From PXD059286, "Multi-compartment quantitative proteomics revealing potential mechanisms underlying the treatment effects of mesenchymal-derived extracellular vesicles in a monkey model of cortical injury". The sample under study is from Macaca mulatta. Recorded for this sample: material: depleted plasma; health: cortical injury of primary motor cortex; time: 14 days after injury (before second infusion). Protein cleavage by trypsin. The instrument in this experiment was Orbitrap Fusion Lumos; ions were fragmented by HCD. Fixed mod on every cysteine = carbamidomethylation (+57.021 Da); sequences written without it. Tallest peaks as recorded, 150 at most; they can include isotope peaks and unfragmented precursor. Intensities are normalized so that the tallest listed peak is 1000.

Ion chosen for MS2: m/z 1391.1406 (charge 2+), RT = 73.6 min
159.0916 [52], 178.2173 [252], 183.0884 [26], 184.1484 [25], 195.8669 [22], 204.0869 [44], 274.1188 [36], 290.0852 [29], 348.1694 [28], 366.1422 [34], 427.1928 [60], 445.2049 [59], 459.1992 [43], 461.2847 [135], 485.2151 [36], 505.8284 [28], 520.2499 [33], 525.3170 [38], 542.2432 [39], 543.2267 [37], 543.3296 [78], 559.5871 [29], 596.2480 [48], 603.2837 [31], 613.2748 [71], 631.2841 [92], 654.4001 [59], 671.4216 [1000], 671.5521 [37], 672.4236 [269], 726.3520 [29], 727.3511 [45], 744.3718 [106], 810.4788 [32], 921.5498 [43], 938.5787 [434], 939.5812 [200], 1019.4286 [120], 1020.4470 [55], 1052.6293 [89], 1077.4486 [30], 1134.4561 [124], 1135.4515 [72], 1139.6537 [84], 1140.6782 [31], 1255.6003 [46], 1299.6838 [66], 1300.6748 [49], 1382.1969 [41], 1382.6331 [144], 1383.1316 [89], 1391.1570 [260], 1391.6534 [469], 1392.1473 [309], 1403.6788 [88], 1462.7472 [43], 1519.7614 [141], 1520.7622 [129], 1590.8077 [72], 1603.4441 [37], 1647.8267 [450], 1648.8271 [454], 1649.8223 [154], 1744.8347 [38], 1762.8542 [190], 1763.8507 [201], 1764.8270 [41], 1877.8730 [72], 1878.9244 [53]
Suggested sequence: WSGQTAICDN[Deamidated]GAGYCSNPGIPIGTRK
Chance of being right: 0.99
Modified residues: deamidation on N10 | Chemical formula: C117H181N35O40S2 | Calculated monoisotopic mass: 2780.2646 Da | Mass error: +0.7 ppm | Bond coverage: 16 of 25 | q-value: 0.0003 | Measured neutral mass: 2780.267 Da | Residues whose order the peaks leave open: W1-S2, G3-Q4, T5-A6, P18-I20, P21-I22, G23-K26
Fragment annotation: 159.09 -> immonium W, 274.12 -> b2+, 459.20 -> b4+, 461.28 -> y4+, 525.32 -> int PIGTR, 613.27 -> b6-H2O+, 631.28 -> b6+, 654.40 -> y6-NH3+, 671.42 -> y6+, 672.42 -> y6+ isotope, 726.35 -> b7-H2O+, 744.37 -> b7+, 921.55 -> y9-NH3+, 938.58 -> y9+, 939.58 -> y9+ isotope, 1019.43 -> b9+, 1052.63 -> y10+, 1134.46 -> b10+, 1135.45 -> b10+ isotope, 1139.65 -> y11+, 1299.68 -> y12+, 1382.63 -> precursor-NH3++, 1383.13 -> precursor-NH3++ isotope, 1462.75 -> y13+, 1519.76 -> y14+, 1520.76 -> y14+ isotope, 1590.81 -> y15+, 1647.83 -> y16+, 1648.83 -> y16+ isotope, 1649.82 -> y16+ 2nd isotope, 1744.83 -> y17-H2O+, 1762.85 -> y17+, 1763.85 -> y17+ isotope, 1877.87 -> y18+